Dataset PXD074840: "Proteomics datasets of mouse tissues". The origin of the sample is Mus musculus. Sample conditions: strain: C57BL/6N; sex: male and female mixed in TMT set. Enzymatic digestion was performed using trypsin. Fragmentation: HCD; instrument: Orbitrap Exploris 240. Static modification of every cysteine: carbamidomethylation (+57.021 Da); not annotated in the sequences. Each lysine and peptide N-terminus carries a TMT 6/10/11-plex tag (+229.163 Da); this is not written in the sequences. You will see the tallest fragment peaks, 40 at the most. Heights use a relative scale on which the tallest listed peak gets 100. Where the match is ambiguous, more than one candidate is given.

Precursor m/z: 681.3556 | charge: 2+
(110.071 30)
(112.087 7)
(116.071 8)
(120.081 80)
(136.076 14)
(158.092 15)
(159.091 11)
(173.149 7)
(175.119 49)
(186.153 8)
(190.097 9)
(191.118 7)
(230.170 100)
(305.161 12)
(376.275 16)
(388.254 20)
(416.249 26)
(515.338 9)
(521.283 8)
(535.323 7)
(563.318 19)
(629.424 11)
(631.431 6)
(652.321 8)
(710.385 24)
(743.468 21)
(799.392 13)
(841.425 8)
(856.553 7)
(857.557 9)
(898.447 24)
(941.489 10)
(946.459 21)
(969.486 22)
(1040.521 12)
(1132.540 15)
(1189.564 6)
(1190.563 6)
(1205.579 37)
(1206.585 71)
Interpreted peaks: 175.119: y1, 521.283: y5, 652.321: y6, 799.392: y7, 946.459: y8, 416.249: b1, 563.318: b2, 710.385: b3, 841.425: b4, 898.447: b5, 969.486: b6, 1040.521: b7, 158.092: y1-NH3, 305.161: y2-NH3, 388.254: a1, 535.323: a2, 941.489: a6, 112.087: imm(R-NH3), 120.081: imm(F), 159.091: imm(W), 230.170: whole tag
Putative peptide: WFFMGAAFR
Estimated confidence: high, 99%
Calculated mass: 1360.6953 Da
Error: +1.0 ppm
Explained intensity: 63%
Bond coverage: 8 of 8
From protein: Alpha-1-acid glycoprotein 1 (Orm1, Q60590)